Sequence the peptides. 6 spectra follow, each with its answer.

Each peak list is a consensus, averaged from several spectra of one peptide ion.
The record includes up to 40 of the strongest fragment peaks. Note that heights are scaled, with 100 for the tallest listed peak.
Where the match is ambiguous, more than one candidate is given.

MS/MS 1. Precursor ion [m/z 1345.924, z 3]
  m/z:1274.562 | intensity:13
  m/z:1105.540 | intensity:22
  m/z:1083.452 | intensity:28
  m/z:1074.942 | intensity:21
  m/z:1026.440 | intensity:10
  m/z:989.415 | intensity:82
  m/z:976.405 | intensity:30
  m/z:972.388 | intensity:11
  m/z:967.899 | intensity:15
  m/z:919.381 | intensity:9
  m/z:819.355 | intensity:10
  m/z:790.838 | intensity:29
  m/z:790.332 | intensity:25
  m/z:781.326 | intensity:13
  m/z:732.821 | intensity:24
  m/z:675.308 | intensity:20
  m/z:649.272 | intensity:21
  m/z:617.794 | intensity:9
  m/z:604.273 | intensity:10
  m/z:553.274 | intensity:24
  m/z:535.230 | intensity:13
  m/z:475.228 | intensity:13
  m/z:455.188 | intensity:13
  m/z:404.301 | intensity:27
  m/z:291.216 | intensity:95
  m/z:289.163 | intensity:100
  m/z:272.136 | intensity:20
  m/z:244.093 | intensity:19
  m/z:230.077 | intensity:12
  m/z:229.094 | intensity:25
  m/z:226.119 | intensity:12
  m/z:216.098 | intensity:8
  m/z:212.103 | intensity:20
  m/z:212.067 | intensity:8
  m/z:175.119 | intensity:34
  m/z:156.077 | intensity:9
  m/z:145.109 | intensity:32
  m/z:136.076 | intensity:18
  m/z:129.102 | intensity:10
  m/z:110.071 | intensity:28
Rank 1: [iTRAQ4plex]-SNEEK[iTRAQ4plex]NDEDDDGSNNVDVVGDNIGNLPNENMDNR [good, 90%]
Modifications: an iTRAQ 4-plex tag on the N-terminus and an iTRAQ 4-plex tag on K5
Molecular formula: C153[13C]6H251N49[15N]2O70S
Calculated mass: 4034.7512 Da
Order not shown by the fragments: S1-E3, K5-D7, G12-N14, V16-D17, V18-L26, P27-E29, M31-D32
Fragment assignments:
y1: 175.12
y2: 289.16
y4: 535.23
y5: 649.27
y8: 989.42
b3: 475.23
b4: 604.27
b7: 1105.54
b7(2+): 553.27
b8(2+): 617.79
b9(2+): 675.31
b10(2+): 732.82
b11(2+): 790.33
b14(2+): 919.38
b15(2+): 976.41
b17(2+): 1083.45
y2-NH3: 272.14
y8-NH3: 972.39
b11-H2O(2+): 781.33
b15-NH3(2+): 967.90
b17-NH3(2+): 1074.94
int(PN): 212.10
int(NE-CO): 216.10
int(NN): 229.09
int(ND): 230.08
int(NE): 244.09
int(PNEN): 455.19
intact tag: 145.11
b11(2+) iso1: 790.84

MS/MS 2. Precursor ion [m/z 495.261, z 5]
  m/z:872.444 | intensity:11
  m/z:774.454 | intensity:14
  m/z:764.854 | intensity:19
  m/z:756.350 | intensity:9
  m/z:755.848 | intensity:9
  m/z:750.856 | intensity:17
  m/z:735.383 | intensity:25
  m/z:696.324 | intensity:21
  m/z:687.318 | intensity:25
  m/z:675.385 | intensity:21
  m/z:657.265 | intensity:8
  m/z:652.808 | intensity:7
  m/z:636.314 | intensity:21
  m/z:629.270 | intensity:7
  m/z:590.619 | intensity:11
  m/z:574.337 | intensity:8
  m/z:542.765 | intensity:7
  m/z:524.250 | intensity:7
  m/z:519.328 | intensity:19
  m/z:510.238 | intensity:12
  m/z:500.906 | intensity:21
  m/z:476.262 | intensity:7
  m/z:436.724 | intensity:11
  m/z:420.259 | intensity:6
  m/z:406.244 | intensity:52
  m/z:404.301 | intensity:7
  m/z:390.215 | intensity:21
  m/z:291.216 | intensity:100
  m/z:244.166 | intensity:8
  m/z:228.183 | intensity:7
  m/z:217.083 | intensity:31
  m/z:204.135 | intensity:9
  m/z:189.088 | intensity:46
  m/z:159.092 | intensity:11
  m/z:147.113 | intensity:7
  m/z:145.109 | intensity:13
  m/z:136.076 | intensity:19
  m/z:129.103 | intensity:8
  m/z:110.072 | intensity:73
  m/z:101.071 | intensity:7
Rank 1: [iTRAQ4plex]-NFTEVHPDYGSHIQALLDK[iTRAQ4plex] [firm, 99%]
Modifications: an iTRAQ 4-plex tag on the N-terminus and an iTRAQ 4-plex tag on K19
Molecular formula: C106[13C]6H170N28[15N]2O33
Calculated mass: 2471.2689 Da
Order not shown by the fragments: N1-E4, P7-D8, Y9-G10, I13-Q14, A15-L16
Fragment assignments:
y1: 291.22
y2: 406.24
y3: 519.33
b4: 636.31
b5: 735.38
b6: 872.44
b6(2+): 436.72
b8(2+): 542.77
b10(2+): 652.81
b11(2+): 696.32
b12(2+): 764.85
b12(3+): 510.24
b14(3+): 590.62
b11-H2O(2+): 687.32
b12-H2O(2+): 755.85
int(PDYGSH): 657.27
imm Q: 101.07
imm H: 110.07
imm Y: 136.08
intact tag: 145.11
b12-H2O(2+) iso1: 756.35

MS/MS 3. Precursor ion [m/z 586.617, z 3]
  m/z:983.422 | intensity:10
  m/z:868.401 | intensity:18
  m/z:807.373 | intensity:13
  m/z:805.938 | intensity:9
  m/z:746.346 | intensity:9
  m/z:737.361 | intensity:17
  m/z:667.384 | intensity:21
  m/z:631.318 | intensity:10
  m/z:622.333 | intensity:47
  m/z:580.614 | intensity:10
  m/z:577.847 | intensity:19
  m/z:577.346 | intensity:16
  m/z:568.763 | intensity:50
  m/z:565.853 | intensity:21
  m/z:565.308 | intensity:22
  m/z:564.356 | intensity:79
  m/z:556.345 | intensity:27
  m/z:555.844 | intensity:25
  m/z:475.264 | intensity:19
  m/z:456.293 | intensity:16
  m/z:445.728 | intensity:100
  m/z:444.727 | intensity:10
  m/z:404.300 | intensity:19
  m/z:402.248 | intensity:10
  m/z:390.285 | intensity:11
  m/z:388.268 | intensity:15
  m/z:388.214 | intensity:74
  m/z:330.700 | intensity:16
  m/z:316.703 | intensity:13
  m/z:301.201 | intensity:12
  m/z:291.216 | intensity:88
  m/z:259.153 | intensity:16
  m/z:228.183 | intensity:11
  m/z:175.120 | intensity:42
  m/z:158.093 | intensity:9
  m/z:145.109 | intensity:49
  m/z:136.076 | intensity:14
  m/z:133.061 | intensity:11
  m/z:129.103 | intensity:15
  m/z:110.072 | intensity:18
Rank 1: [iTRAQ4plex]-NK[iTRAQ4plex]EDDMDFSNVR [firm, 99%]
Modifications: an iTRAQ 4-plex tag on the N-terminus and an iTRAQ 4-plex tag on K2
Molecular formula: C67[13C]6H116N20[15N]2O26S
Calculated mass: 1756.8294 Da
Protein's organism: Plasmodium falciparum
Order not shown by the fragments: K2-E3, S9-V11
Fragment assignments:
y1: 175.12
y4: 475.26
y5: 622.33
y6: 737.36
y7: 868.40
y8: 983.42
b1: 259.15
b3(2+): 330.70
b4(2+): 388.21
b5(2+): 445.73
b7(2+): 568.76
y1-NH3: 158.09
parent-H2O(3+): 580.61
int(K[iTRAQ4plex]E): 402.25
intact tag: 145.11

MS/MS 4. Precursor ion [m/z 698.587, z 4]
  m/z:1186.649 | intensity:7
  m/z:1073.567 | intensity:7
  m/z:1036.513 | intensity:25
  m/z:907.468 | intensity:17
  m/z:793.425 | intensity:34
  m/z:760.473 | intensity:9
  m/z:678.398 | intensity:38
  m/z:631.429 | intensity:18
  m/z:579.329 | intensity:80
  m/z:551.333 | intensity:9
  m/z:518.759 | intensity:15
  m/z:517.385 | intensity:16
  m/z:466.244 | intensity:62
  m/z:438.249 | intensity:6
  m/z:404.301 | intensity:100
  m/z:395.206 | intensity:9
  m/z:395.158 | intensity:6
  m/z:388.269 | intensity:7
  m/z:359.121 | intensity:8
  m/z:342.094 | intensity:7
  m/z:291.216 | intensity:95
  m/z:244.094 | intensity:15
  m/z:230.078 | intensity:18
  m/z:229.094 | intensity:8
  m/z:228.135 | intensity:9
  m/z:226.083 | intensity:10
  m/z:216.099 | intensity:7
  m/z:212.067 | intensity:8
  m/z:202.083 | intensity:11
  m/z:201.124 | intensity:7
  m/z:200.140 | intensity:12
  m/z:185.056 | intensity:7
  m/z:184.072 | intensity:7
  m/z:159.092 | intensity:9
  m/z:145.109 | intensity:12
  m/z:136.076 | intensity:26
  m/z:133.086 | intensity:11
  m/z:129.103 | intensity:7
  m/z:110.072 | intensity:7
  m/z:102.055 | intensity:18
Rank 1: [iTRAQ4plex]-SYALVDNEVGNSNIS[Phospho]DEENIIK[iTRAQ4plex] [good, 85%]; else [iTRAQ4plex]-SYALVDNEVGNS[Phospho]NISDEENIIK[iTRAQ4plex] [speculative, 15%]
Modifications: an iTRAQ 4-plex tag on the N-terminus, phosphorylation on S15 and an iTRAQ 4-plex tag on K22
Molecular formula: C110[13C]6H188N29[15N]2O46P
Calculated mass: 2790.3204 Da
Order not shown by the fragments: S1-Y2, V9-E17
Fragment assignments for the leading candidate:
y1: 291.22
y2: 404.30
y3: 517.39
y4: 631.43
y5: 760.47
b2: 395.21
b3: 466.24
b4: 579.33
b5: 678.40
b6: 793.43
b7: 907.47
b8: 1036.51
y8-H3PO4: 1073.57
y9-H3PO4: 1186.65
a3: 438.25
a4: 551.33
int(NS-H2O): 184.07
int(NI-CO): 200.14
int(NS): 202.08
int(NE-CO): 216.10
int(NE-H2O): 226.08
int(NI): 228.14
int(DN): 230.08
int(NE): 244.09
int(DNE): 359.12
imm E: 102.06
imm Y: 136.08
intact tag: 145.11

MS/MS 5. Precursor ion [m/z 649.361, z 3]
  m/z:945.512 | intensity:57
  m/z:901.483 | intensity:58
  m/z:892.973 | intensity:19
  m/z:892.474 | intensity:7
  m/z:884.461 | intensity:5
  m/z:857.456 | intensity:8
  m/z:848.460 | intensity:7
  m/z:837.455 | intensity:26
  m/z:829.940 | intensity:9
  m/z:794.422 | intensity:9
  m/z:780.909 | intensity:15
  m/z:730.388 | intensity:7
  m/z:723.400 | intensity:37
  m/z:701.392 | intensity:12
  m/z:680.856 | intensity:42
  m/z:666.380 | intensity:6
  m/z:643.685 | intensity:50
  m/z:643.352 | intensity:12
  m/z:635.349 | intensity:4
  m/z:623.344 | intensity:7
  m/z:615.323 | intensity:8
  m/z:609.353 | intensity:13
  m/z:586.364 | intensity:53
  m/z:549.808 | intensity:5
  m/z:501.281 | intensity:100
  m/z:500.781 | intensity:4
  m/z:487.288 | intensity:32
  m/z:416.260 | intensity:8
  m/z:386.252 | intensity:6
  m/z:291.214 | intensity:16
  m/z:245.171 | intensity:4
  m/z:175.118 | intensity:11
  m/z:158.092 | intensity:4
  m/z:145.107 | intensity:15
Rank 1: [iTRAQ4plex]-QIDNNK[iTRAQ4plex]PFDVAGAIR [firm, 99%]
Modifications: an iTRAQ 4-plex tag on the N-terminus and an iTRAQ 4-plex tag on K6
Molecular formula: C80[13C]6H140N24[15N]2O25
Calculated mass: 1945.0625 Da
Order not shown by the fragments: none
Fragment assignments:
y1: 175.12
y4: 416.26
y6: 586.36
y7: 701.39
y8: 848.46
y9: 945.51
y10(2+): 609.35
y11(2+): 666.38
y12(2+): 723.40
y13(2+): 780.91
y14(2+): 837.46
b2: 386.25
b3: 501.28
b4: 615.32
b7(2+): 549.81
b8(2+): 623.34
b9(2+): 680.86
b10(2+): 730.39
b12(2+): 794.42
b13(2+): 829.94
y1-NH3: 158.09
a1: 245.17
parent-H2O(3+): 643.35
parent-NH3(3+): 643.69
intact tag: 145.11

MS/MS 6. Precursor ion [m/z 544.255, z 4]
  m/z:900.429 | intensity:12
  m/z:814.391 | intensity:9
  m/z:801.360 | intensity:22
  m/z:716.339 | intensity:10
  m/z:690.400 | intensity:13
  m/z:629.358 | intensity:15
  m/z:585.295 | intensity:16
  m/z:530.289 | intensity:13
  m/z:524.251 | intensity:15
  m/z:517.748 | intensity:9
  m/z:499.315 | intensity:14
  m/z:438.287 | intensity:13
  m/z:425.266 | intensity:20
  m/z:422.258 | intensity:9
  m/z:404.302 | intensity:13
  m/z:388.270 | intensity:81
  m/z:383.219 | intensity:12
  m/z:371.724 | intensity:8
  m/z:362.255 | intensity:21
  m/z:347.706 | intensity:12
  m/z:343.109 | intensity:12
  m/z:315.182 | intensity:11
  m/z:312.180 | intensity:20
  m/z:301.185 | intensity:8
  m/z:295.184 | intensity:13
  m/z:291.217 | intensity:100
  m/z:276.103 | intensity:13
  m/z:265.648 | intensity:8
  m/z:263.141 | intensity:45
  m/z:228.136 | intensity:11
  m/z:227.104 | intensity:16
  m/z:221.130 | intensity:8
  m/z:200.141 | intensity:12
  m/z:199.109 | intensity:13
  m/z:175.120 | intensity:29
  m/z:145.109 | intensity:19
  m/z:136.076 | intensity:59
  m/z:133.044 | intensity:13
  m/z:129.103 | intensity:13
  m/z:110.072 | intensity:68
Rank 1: [iTRAQ4plex]-SSSFFNHTFENFC[Carbamidomethyl]IHR [good, 90%]
Modifications: an iTRAQ 4-plex tag on the N-terminus and carbamidomethylation on C13
Molecular formula: C95[13C]3H136N27[15N]O27S
Calculated mass: 2172.9921 Da
Order not shown by the fragments: S1-N6, H7-F12
Fragment assignments:
y1: 175.12
y2: 312.18
y3: 425.27
y4: 585.30
b6: 814.39
b8-H2O(2+): 517.75
imm H: 110.07
imm C(cam): 133.04
intact tag: 145.11

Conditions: Sample from Plasmodium falciparum. MS2 fragmentation method: HCD.